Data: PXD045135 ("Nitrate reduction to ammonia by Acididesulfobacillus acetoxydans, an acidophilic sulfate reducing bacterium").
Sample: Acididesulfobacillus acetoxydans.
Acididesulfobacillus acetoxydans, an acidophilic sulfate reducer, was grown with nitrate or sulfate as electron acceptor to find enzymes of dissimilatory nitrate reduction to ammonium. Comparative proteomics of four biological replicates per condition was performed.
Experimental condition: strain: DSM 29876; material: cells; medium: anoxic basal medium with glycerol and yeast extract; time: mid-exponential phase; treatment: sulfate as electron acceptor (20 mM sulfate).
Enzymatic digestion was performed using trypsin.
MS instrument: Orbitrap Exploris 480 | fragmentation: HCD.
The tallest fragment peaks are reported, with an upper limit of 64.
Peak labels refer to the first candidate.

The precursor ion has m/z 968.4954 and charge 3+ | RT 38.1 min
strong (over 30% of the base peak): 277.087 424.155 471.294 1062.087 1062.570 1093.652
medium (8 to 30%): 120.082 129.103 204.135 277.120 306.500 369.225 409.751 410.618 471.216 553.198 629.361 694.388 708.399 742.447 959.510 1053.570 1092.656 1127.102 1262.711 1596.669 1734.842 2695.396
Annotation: {"y2": 204.135, "y5": 471.294, "y7": 629.361, "y8": 742.447, "b2": 277.087, "b3": 424.155, "b4": 553.198, "y1-H2O": 129.103, "y20-NH3++": 1053.570, "internal-EF": 277.120, "imm(F)": 120.082}
Candidate: M(ox)EFEVEPFQNFVQGNHLVIGTPGIGK [0.90]
PTMs: oxidation on M1
Mass error: +11.0 ppm
Bond coverage: 7 of 25
Protein: Uncharacterized protein (DEACI_2468, A0A8S0W8F2)
Location: 1-26
Residues whose order the peaks leave open: M1-E2, V5-V18, G20-T21, P22-I24, G25-K26